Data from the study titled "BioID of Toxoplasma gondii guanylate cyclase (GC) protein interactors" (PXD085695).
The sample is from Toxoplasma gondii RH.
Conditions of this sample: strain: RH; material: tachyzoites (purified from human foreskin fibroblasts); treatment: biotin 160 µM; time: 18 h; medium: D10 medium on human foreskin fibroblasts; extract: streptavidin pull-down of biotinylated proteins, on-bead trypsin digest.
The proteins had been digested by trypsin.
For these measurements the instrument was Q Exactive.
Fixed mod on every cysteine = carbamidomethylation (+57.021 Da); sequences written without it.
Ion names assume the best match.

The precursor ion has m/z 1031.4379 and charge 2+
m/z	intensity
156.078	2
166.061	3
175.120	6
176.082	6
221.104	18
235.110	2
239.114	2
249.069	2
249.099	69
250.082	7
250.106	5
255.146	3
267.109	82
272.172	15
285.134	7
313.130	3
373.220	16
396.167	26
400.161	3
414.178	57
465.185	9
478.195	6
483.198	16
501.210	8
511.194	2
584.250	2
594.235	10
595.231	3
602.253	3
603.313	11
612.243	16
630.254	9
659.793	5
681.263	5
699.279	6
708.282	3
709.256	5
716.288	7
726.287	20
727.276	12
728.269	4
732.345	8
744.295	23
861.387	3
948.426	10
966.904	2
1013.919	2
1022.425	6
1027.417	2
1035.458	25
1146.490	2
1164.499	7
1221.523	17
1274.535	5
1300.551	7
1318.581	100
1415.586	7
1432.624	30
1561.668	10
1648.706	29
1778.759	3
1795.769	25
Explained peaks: y1 = 175.120; y2 = 272.172; y3 = 373.220; y5 = 603.313; y6 = 732.345; y7 = 861.387; y8 = 948.426; y9 = 1035.458; y10 = 1164.499; y11 = 1221.523; y12 = 1318.581; y12++ = 659.793; y13 = 1432.624; y14 = 1561.668; y15 = 1648.706; y16 = 1795.769; y17++ = 966.904; b2 = 267.109; b3 = 414.178; b4 = 501.210; b5 = 630.254; b6 = 744.295; b9 = 1027.417; y2-NH3 = 255.146; y10-H2O = 1146.490; y11-H2O++ = 602.253; y12-H2O = 1300.551; y13-NH3 = 1415.586; y16-NH3 = 1778.759; b2-H2O = 249.099; b3-H2O = 396.167; b4-H2O = 483.198; b5-H2O = 612.243; b6-H2O = 726.287; b6-NH3 = 727.276; a2 = 239.114; p-H2O++ = 1022.425; internal FS = 235.110; internal HF = 285.134; internal FSEN = 478.195
What it could be: {"EHFSENPGESSEETETPR": "99%"}
Elemental formula: C84H124N24O37 | Calculated mass: 2060.8559 Da | Matched intensity: 86% | Source protein: Acetyl-coA carboxylase (BN1205_071180, V4YZX5) | Protein positions: 2088-2105 | Protein's organism: Toxoplasma gondii | Precursor neutral mass: 2060.861 Da | Order not fixed by the main ion series: T14-E15